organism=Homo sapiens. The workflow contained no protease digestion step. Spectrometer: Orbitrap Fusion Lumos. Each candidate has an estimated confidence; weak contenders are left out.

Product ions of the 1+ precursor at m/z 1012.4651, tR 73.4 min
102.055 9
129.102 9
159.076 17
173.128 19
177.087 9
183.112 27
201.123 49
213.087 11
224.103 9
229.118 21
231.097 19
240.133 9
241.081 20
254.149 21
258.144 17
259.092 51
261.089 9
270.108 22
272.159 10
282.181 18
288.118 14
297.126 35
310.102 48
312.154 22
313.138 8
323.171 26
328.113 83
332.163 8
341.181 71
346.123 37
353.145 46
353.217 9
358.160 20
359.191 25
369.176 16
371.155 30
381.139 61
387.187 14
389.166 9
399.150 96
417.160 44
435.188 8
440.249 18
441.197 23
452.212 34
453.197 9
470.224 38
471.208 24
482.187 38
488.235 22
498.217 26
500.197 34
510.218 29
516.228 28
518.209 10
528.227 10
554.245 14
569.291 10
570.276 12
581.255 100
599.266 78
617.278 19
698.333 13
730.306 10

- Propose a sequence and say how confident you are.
  EESAVTVMF, very strong, 99%

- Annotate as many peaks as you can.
  m/z 102.055: a1
m/z 231.097: a2
m/z 240.133: internal SAV-H2O
m/z 254.149: internal AVT-H2O
m/z 258.144: internal SAV
m/z 259.092: b2
m/z 270.108: internal ESA-H2O
m/z 272.159: internal AVT
m/z 288.118: internal ESA
m/z 297.126: y2
m/z 332.163: internal TVM
m/z 346.123: b3
m/z 359.191: internal SAVT
m/z 387.187: internal ESAV
m/z 389.166: a4
m/z 399.150: b4-H2O
m/z 417.160: b4
m/z 488.235: a5
m/z 498.217: b5-H2O
m/z 516.228: b5
m/z 599.266: b6-H2O
m/z 617.278: b6
m/z 698.333: b7-H2O

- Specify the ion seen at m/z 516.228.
  mz=516.228; ion=b5; description=the first 5 residues (EESAV), charge 1+

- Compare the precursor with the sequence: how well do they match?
  Theoretical m/z = 1012.4656, thus error = -0.5 ppm.